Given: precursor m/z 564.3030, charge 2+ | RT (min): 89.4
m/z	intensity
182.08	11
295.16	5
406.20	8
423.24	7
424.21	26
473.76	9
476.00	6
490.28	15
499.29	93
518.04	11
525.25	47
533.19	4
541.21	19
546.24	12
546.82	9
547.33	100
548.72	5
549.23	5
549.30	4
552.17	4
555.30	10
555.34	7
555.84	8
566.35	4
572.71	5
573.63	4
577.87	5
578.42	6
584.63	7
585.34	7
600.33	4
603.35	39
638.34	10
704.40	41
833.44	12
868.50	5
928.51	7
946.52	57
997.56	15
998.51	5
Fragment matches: 182.08 = y1+, 295.16 = y2+, 424.21 = y3+, 525.25 = y4+, 638.34 = y5+, 603.35 = b5+, 704.40 = b6+, 833.44 = b7+, 946.52 = b8+, 406.20 = y3-H2O+, 585.34 = b5-H2O+, 928.51 = b8-H2O+, 555.30 = prec-H2O++
Likeliest peptide: FQTILTEIY (more likely than not) / FLITQTELY (less likely)
Another sequence also explains some of the peaks.
Observed mass: 1126.591 Da

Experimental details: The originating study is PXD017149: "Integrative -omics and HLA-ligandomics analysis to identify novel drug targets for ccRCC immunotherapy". Sample: Homo sapiens. Recorded for this sample: material: tumor tissue; clinical group: clear cell renal cell carcinoma; extract: HLA class I peptides (W6/32 immunoprecipitation). The peptides under study were measured in the absence of a protease digestion step. MS2 spectra: CID, acquired on LTQ Orbitrap.